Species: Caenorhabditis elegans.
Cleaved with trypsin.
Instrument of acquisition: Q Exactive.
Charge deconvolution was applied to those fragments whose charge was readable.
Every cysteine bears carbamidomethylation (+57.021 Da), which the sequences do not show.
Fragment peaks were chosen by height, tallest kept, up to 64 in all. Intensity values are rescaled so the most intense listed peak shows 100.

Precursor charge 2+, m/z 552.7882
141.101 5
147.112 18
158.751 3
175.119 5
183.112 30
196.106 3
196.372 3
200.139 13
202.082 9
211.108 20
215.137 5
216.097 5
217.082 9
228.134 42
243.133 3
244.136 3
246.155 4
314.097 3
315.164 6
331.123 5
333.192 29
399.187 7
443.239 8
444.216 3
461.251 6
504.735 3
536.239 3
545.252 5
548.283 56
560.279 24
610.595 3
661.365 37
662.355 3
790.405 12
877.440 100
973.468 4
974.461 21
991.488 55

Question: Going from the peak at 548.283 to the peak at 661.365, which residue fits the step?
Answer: Delta = 113.082; match: leucine or isoleucine (L/I) (residue mass 113.084).

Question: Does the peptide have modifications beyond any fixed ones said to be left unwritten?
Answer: The answer is no.

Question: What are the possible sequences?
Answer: INSEISQWK
Match confidence: near certain, 99%
Alternatives: none found

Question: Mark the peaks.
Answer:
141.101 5 ?
147.112 18 y1
158.751 3 ?
175.119 5 ?
183.112 30 ?
196.106 3 ?
196.372 3 ?
200.139 13 a2
202.082 9 int(NS)
211.108 20 b2-NH3
215.137 5 int(EI-CO)
216.097 5 int(SQ)
217.082 9 int(SE)
228.134 42 b2
243.133 3 int(EI)
244.136 3 ?
246.155 4 ?
314.097 3 ?
315.164 6 b3
331.123 5 int(NSE)
333.192 29 y2
399.187 7 ?
443.239 8 y3-H2O
444.216 3 ?
461.251 6 y3
504.735 3 ?
536.239 3 ?
545.252 5 ?
548.283 56 y4
560.279 24 ?
610.595 3 ?
661.365 37 y5
662.355 3 ?
790.405 12 y6
877.440 100 y7
973.468 4 y8-H2O
974.461 21 y8-NH3
991.488 55 y8

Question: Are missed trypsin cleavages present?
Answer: None.

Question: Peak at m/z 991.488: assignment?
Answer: It is y8 at m/z 991.488: the last 8 residues (NSEISQWK), charge 1+.